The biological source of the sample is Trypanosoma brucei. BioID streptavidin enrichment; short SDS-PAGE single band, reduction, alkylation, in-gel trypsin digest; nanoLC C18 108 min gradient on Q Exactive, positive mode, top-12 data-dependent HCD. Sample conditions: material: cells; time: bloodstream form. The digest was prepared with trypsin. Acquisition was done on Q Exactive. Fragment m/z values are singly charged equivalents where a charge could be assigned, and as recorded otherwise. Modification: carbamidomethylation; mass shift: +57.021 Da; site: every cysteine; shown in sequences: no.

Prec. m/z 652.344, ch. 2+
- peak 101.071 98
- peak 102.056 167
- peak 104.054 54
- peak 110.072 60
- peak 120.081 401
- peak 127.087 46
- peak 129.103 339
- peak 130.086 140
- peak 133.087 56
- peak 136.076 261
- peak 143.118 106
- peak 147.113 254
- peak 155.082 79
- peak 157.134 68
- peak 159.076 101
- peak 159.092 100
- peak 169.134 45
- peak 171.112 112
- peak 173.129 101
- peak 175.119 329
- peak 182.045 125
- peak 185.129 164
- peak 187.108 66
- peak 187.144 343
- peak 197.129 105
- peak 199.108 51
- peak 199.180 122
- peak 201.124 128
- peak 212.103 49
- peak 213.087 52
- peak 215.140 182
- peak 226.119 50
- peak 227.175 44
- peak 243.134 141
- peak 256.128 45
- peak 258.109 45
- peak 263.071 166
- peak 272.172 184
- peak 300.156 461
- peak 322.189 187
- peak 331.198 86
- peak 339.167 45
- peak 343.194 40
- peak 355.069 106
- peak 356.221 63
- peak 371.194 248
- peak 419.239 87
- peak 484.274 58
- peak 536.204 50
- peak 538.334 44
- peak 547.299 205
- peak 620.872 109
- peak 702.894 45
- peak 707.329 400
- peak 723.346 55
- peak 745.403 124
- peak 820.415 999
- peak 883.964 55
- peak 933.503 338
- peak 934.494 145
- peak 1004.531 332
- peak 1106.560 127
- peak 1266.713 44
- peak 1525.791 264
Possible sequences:
  ADIAILCGAFPR | 0.99
Modifications: only the fixed ones
Formula: C58H94N16O16S
Theoretical neutral mass: 1302.6754 Da
Matched intensity: 47%
Bonds covered: 8 of 11
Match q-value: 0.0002
Precursor neutral mass: 1302.673 Da
Order taken from the database: A1-I3, G8-A9
Annotated peaks: 820.415 y7 | 300.156 b3 | 120.081 Imm-F | 707.329 y6 | 933.503 y8 | 1004.531 y9 | 175.119 y1 | 371.194 b4 | 547.299 y5 | 272.172 y2 | 185.129 int IA | 199.180 int IL-28 | 159.076 a2 | 419.239 y3 | 157.134 int IA-28 | 484.274 b5 | 227.175 int IL